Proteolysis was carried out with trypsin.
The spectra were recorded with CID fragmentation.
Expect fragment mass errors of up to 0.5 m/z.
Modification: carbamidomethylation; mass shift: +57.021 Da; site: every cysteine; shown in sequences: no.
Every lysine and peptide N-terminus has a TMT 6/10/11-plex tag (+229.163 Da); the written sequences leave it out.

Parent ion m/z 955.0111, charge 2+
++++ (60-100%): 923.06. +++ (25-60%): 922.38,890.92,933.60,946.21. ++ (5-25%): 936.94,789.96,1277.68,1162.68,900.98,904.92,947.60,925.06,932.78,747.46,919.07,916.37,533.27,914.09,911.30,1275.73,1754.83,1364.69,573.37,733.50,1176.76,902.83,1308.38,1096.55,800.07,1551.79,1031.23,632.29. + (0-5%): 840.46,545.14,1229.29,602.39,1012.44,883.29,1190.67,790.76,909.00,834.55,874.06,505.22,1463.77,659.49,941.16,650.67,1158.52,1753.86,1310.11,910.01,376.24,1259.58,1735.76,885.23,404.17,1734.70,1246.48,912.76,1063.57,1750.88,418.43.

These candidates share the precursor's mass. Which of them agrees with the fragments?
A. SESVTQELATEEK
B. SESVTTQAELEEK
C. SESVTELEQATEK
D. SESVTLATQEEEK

SESVTTQAELEEK (B). Series b and y, matched ions: 10 for A, 13 for B, 8 for C and 10 for D.

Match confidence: 0.99
Peak annotations: 376.24 y1 +K, 747.46 y4 +LEE, 947.60 y6 +AE, 1176.76 y8 +TQ, 1277.68 y9 +T, 1463.77 y11 +SV, 533.27 b3 +SES, 632.29 b4 +V, 733.50 b5 +T, 834.55 b6 +T, 1162.68 b9 +QAE, 1275.73 b10 +L, 418.43 a2, 946.21 precursor-H2O^2